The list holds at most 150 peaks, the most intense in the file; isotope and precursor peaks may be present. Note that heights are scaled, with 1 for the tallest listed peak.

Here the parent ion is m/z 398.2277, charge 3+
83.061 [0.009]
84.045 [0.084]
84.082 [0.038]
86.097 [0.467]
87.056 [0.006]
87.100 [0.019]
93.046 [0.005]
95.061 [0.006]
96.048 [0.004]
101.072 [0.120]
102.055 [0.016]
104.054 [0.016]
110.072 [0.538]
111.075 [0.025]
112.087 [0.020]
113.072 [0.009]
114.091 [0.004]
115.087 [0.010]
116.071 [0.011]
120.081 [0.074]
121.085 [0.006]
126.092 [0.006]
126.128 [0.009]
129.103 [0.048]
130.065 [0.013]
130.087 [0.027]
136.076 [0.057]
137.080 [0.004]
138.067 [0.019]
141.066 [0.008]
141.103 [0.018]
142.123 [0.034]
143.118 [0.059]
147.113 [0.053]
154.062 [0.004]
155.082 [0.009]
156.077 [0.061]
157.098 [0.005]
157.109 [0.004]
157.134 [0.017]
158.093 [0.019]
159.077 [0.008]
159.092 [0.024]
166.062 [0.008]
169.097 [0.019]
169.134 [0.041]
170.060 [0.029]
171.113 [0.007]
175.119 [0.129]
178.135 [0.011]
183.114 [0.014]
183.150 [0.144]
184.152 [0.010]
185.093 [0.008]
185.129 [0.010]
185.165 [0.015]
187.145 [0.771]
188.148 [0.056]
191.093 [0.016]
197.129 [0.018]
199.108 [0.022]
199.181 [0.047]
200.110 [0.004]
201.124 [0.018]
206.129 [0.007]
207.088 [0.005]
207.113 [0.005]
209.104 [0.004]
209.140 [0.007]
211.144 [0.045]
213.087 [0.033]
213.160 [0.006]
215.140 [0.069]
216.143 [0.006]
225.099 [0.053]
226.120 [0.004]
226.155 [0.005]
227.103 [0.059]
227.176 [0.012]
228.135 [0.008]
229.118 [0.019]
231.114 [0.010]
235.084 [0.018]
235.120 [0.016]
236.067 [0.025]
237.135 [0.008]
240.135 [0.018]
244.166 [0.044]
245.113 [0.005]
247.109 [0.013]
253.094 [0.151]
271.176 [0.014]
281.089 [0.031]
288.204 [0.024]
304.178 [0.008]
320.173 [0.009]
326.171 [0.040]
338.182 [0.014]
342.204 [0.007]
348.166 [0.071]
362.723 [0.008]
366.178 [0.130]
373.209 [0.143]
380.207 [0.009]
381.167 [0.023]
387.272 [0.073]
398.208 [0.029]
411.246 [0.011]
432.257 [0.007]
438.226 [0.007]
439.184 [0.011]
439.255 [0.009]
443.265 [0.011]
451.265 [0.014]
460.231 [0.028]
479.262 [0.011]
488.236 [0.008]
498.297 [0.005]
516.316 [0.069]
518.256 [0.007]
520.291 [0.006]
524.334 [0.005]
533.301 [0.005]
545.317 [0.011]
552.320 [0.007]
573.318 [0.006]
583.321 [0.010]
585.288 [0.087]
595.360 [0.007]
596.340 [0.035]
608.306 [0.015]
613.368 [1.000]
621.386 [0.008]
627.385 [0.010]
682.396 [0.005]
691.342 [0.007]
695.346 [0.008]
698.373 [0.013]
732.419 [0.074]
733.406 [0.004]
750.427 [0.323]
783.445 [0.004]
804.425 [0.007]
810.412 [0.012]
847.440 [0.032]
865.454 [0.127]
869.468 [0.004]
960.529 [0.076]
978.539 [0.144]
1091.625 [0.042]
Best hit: TLLDHPEVLR, 99%
PTMs: none
Elemental formula: C53H89N15O16
Theoretical neutral mass: 1191.6612 Da
Mass error: +0.1 ppm
Matched intensity: 70%
Bond coverage: 9 of 9
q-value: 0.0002
Protein: Phosphoenolpyruvate-protein phosphotransferase (ptsI, A0ABY3ZB37)
Position in protein: 355-364
Neutral mass: 1191.661 Da
Peak labels: imm. E-H2O = 84.045, imm. L/I = 86.097, imm. L/I 13C = 87.100, imm. E = 102.055, imm. H = 110.072, imm. H 13C = 111.075, imm. R-NH3 = 112.087, y1-H2O = 157.109, y1-NH3 = 158.093, y1 = 175.119, int VL-CO = 185.165, a2 = 187.145, a2 13C = 188.148, b2-H2O = 197.129, int PE-CO = 199.108, int LL-CO = 199.181, int PE-CO 13C = 200.110, int LD-CO = 201.124, int VL = 213.160, b2 = 215.140, b2 13C = 216.143, int DH-CO = 225.099, int PE = 227.103, int LL = 227.176, int LD = 229.118, int HP = 235.120, int DH = 253.094, y2-NH3 = 271.176, y2 = 288.204, int PEV = 326.171, int LLD = 342.204, int LDH = 366.178, y3 = 387.272, int PEVL = 439.255, int LLDH = 479.262, y4 = 516.316, y5-H2O = 595.360, y5-NH3 = 596.340, y5 = 613.368, y6-H2O = 732.419, y6-NH3 = 733.406, y6 = 750.427, y7-H2O = 847.440, y7 = 865.454, y8-H2O = 960.529, y8 = 978.539, y9 = 1091.625

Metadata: Sample source (organism): Streptomyces rimosus subsp. rimosus. The sample: material: cells. Digestion protease: trypsin. Instrument: Q Exactive HF. Processing: isotope clusters collapsed and converted to charge 1; other peaks left as measured.